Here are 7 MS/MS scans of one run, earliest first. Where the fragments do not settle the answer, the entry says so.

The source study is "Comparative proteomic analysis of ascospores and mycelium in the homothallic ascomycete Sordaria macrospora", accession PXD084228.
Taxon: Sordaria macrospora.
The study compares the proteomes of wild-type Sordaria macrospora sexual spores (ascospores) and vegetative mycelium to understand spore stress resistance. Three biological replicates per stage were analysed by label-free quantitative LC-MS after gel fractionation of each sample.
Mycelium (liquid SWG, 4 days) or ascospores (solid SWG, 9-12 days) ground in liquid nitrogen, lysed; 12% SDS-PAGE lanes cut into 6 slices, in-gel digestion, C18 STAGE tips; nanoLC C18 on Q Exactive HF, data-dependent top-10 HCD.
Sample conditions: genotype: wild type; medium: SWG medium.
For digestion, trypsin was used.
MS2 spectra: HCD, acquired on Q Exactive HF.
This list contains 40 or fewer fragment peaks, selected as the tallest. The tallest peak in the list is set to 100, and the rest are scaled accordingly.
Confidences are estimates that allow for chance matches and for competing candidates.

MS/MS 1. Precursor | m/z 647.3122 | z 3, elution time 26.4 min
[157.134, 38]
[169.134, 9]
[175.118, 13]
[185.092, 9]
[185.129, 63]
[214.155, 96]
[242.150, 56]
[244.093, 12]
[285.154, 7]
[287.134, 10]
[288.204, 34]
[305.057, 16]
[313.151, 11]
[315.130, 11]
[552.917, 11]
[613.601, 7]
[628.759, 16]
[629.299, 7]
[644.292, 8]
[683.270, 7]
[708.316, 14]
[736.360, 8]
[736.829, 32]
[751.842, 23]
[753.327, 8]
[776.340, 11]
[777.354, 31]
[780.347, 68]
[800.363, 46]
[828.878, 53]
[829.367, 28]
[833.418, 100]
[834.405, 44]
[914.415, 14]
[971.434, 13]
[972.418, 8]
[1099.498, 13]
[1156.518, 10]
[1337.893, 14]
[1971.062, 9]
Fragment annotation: {"157.134": "a2", "175.118": "y1", "185.129": "b2", "287.134": "int. TGQ", "288.204": "y2", "313.151": "int. PSGA", "552.917": "y15(3+)", "708.316": "y12(2+)", "736.829": "y13(2+)", "777.354": "y6", "780.347": "y14(2+)", "828.878": "y15(2+)", "971.434": "y7", "1099.498": "y8", "1156.518": "y9"}
Suggested sequence: AIVPSGASTGQH[Carbamidomethyl]EAC[Carbamidomethyl]ELR (50%); [Carbamidomethyl]-AIVPSGASTGQHEAC[Carbamidomethyl]ELR (10%)
The peaks do not settle the modification site.

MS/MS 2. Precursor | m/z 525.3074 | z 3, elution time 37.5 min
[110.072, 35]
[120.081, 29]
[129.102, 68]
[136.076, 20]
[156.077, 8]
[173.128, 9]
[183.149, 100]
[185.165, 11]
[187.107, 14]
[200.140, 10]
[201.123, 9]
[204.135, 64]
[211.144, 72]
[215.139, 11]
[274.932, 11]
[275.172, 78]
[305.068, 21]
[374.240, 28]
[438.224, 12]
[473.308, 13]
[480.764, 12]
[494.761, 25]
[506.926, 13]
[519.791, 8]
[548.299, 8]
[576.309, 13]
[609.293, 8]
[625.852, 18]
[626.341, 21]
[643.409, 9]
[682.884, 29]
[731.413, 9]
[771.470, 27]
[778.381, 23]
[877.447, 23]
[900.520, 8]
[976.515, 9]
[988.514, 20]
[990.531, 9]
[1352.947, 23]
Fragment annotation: nothing assigned
Suggested sequence: unidentified

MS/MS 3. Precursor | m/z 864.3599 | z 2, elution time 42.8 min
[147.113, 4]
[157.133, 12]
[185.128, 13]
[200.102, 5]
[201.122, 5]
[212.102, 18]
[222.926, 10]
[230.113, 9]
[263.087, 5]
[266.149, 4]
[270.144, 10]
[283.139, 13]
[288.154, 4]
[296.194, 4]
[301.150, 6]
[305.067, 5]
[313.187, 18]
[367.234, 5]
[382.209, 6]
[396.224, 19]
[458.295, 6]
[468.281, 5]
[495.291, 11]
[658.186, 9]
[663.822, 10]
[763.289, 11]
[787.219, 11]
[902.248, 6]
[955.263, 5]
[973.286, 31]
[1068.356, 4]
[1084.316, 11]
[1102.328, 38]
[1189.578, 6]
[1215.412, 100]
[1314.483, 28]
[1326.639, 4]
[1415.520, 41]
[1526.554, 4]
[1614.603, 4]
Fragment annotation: {"157.133": "a2", "185.128": "b2", "200.102": "int. AQ", "201.122": "int. TV", "212.102": "int. QT-H2O", "230.113": "int. QT", "263.087": "y2", "283.139": "int. AQT-H2O", "301.150": "int. AQT", "313.187": "b3", "396.224": "b4-H2O", "495.291": "b5-H2O", "658.186": "y5", "787.219": "y6", "902.248": "y7", "955.263": "y8-H2O", "973.286": "y8", "1084.316": "y9-H2O", "1102.328": "y9", "1215.412": "y10", "1314.483": "y11", "1415.520": "y12", "1526.554": "y13-NH3", "1614.603": "y14"}
Suggested sequence: IAQTVIEADEEEDDE + a sodium ion in place of a proton (+21.982 Da) (site open) (90%)
Species: Sordaria macrospora

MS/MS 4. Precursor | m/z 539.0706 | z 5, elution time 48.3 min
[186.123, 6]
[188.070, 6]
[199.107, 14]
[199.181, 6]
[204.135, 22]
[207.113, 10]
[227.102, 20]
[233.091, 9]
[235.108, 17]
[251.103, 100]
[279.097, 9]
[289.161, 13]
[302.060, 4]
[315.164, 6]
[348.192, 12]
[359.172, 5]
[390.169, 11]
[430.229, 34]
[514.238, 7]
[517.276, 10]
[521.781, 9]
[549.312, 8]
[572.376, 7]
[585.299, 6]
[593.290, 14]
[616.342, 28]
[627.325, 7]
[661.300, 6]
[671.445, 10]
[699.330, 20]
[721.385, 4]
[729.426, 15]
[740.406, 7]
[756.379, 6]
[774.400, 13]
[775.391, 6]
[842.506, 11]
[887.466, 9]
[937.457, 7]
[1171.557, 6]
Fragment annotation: {"186.123": "y2-H2O", "199.107": "int. PE-CO", "204.135": "y2", "207.113": "int. YA-CO", "227.102": "int. PE", "235.108": "int. YA", "251.103": "a2", "279.097": "b2", "315.164": "y3-H2O", "430.229": "y4", "593.290": "y5", "699.330": "y12(2+)", "721.385": "y6", "937.457": "y8", "1171.557": "y10"}
Suggested sequence: DYFGAHTFLIKPEYASEKYPEGK selected as M+1 (90%)
Chemical formula: C127H180N28O37 | Backbone bonds with an ion: 8 of 22 | Species: Sordaria macrospora

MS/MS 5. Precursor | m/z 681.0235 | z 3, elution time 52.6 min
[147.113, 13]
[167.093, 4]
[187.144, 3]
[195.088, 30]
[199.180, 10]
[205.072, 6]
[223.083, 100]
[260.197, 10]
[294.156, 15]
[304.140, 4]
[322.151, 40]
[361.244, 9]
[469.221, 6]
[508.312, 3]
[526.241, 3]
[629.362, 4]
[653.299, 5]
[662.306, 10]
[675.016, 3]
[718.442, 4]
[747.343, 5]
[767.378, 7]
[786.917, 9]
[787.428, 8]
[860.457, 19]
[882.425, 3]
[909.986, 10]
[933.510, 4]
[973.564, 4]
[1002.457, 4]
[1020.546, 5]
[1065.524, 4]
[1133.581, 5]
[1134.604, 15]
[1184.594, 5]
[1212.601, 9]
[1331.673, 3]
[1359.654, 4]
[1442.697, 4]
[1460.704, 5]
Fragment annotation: {"147.113": "y1", "195.088": "a2", "205.072": "b2-H2O", "223.083": "b2", "260.197": "y2", "294.156": "a3", "304.140": "b3-H2O", "322.151": "b3", "361.244": "y3", "469.221": "b4", "508.312": "y4", "526.241": "b5", "629.362": "y11(2+)", "653.299": "b12-H2O(2+)", "662.306": "b12(2+)", "675.016": "parent-H2O(3+)", "718.442": "y6", "767.378": "b14(2+)", "786.917": "y14(2+)", "860.457": "y15(2+)", "882.425": "b16-H2O(2+)", "909.986": "y16(2+)", "973.564": "y9"}
Suggested sequence: [Formyl]-GHVFGEEQRPGTPLFTIK (85%)
Chemical formula: C93H141N25O27 | Precursor error: +2.8 ppm | Backbone bonds with an ion: 11 of 17 | Species: Sordaria macrospora

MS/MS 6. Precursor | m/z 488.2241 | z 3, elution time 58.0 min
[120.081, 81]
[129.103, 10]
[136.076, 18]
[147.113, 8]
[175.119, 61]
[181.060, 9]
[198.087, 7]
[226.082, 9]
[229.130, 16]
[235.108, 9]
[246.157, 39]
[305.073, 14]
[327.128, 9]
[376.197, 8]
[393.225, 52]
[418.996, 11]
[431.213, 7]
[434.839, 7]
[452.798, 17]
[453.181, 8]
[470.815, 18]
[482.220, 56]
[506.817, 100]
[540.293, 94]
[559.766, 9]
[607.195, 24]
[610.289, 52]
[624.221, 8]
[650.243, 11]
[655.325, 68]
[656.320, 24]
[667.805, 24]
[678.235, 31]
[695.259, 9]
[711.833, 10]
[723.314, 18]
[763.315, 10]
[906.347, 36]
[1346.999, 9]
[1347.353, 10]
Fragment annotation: {"120.081": "imm. F", "175.119": "y1", "226.082": "b2-H2O", "229.130": "y2-NH3", "246.157": "y2", "327.128": "b3-H2O", "376.197": "y3-NH3", "393.225": "y3", "482.220": "parent-H2O(3+)", "540.293": "y4", "559.766": "y9(2+)", "607.195": "b5-NH3", "610.289": "y10(2+)", "624.221": "b5", "655.325": "y5", "667.805": "y11(2+)", "678.235": "b6-NH3", "695.259": "b6", "906.347": "b8-NH3"}
Suggested sequence: QDTQEAIDFFAR, carrying a sodium ion in place of a proton (+21.982 Da) at an undetermined site (90%)
Species: Sordaria macrospora

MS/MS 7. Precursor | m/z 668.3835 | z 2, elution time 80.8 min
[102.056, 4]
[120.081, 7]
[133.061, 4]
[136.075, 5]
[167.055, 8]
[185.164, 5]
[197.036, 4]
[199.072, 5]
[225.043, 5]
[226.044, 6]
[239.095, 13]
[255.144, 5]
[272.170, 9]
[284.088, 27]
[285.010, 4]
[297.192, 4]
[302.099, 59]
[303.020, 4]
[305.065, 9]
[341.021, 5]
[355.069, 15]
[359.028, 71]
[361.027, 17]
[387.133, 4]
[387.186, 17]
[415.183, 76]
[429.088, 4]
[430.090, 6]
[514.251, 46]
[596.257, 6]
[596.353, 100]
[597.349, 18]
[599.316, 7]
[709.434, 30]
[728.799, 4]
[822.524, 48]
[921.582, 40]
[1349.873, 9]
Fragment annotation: {"102.056": "imm. E", "255.144": "y2-NH3", "272.170": "y2", "284.088": "b3-H2O", "302.099": "b3", "387.186": "a4", "415.183": "b4", "514.251": "b5", "596.353": "y6", "709.434": "y7", "822.524": "y8", "921.582": "y9"}
Suggested sequence: [Formyl]-GSEIVLIPAGVPR (80%); GS[Formyl]EIVLIPAGVPR (5%)
The peaks do not settle the modification site.
Species: Sordaria macrospora